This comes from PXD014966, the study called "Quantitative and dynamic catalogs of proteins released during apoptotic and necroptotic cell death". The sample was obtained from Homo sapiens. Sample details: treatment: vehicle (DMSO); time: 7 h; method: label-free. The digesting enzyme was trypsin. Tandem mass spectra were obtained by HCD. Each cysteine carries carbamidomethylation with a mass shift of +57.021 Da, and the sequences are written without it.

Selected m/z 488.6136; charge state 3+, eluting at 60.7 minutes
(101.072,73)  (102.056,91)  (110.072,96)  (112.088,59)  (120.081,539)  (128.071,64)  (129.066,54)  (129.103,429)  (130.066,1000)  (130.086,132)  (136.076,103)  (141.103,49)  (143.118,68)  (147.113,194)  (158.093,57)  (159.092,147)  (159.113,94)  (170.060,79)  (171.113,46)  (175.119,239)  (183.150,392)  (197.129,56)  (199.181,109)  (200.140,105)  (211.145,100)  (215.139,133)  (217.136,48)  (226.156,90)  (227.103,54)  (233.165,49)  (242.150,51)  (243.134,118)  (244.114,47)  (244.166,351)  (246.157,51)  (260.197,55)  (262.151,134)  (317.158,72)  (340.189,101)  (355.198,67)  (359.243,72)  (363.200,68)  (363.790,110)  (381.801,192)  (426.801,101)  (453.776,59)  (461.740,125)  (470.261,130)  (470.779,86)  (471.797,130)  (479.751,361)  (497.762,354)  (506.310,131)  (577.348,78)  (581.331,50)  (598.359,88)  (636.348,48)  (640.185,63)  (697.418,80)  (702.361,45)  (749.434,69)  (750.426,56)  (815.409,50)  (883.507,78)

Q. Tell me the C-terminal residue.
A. K (lysine).

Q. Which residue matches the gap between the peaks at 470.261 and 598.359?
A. The spacing of 128.098 matches lysine (K), whose residue mass is 128.095.

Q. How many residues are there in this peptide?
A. Residues: 12.

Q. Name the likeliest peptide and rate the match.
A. PIEIQWVKPEPK
Match confidence: 99%
Not ruled out: none in contention

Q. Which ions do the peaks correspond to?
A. {"129.103": "y1-H2O", "183.150": "a2", "244.166": "y2", "147.113": "y1", "159.092": "imm. W", "130.086": "y1-NH3", "470.261": "y4", "340.189": "b3", "211.145": "b2", "102.056": "imm. E", "226.156": "y2-H2O", "598.359": "y5", "883.507": "y7", "101.072": "imm. Q", "355.198": "y3-H2O", "581.331": "b5"}

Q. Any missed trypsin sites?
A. Zero.

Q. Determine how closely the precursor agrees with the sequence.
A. From the calculated m/z, 488.6134, an error of +0.4 ppm follows.

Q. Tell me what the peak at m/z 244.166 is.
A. The ion y2 gives the peak at m/z 244.166; it corresponds to the last 2 residues (PK), charge 1+.